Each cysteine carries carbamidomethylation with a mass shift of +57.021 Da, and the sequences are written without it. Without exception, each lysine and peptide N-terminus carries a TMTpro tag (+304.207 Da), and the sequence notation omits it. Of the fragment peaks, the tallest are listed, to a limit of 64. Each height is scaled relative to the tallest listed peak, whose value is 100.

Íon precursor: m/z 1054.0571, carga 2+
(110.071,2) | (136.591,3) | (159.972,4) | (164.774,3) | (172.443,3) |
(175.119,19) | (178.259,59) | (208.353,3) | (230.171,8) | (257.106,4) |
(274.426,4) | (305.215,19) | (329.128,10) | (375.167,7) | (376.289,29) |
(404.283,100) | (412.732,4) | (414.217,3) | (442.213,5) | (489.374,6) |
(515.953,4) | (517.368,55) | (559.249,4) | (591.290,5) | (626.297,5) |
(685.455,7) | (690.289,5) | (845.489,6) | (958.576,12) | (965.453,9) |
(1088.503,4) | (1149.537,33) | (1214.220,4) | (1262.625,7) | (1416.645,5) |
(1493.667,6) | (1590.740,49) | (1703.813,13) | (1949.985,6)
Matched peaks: 175.119 is y1 +R | 591.290 is y5 | 965.453 is y8 +PNY | 1149.537 is y10 +PS | 1262.625 is y11 +L | 1590.740 is y14 +PAC | 1703.813 is y15 +I | 404.283 is b1 +V | 517.368 is b2 +I | 685.455 is b4 +PA | 845.489 is b5 +C | 958.576 is b6 +L | 376.289 is a1 | 489.374 is a2 | 329.128 is int. PAC | 375.167 is int. PNY | 442.213 is int. IPAC | 559.249 is int. PSPNY | 626.297 is int. PACLPS | 690.289 is int. PSPNYM | 305.215 is cleaved tag
Candidates:
#1 VIPACLPSPNYMVADR - near certain, 99%
Calculated monoisotopic mass: 2106.0927 Da | Bond coverage: 8 of 15 | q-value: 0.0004 | Organism: Mus musculus

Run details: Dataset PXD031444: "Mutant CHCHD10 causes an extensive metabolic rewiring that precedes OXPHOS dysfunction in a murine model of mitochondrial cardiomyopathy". Source species: Mus musculus. Sample conditions: material: heart. Proteolysis was carried out with trypsin. The mass spectrometer used was Orbitrap Fusion Lumos, with HCD as the fragmentation method.